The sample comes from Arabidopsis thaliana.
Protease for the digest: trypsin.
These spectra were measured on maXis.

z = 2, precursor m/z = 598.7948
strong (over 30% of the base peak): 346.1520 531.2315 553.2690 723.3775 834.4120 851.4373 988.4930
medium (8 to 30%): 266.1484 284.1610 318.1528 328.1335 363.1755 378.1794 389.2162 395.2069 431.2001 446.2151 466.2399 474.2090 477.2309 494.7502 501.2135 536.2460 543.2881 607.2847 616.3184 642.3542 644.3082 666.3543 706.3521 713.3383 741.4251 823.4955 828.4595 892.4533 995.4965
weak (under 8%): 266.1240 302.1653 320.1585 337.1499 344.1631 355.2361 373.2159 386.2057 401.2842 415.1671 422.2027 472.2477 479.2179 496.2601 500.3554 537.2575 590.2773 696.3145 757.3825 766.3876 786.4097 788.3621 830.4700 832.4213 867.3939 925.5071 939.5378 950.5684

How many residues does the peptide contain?
The peptide is 11 residues long.

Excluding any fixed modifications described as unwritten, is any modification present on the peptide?
Yes, as follows: cyclisation to pyroglutamate on the N-terminus.

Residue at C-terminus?
Residue: arginine (R).

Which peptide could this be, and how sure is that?
(-17.03)-QPHQGISAYGR (99%)

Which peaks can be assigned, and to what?
b(5)++ (266.1240), a(3) (318.1528), b(3) (346.1520), int. PHQ (363.1755), y(3)-NH3 (378.1794), int. QGIS (386.2057), y(3) (395.2069), a(4) (446.2151), y(4) (466.2399), b(4) (474.2090), y(9)++ (494.7502), b(5) (531.2315), y(5)-NH3 (536.2460), y(5) (553.2690), precursor-NH3++ (590.2773), a(6) (616.3184), b(6) (644.3082), y(6) (666.3543), y(7)-NH3 (706.3521), b(7)-H2O (713.3383), y(7) (723.3775), y(8)-NH3 (834.4120), y(8) (851.4373), y(9) (988.4930)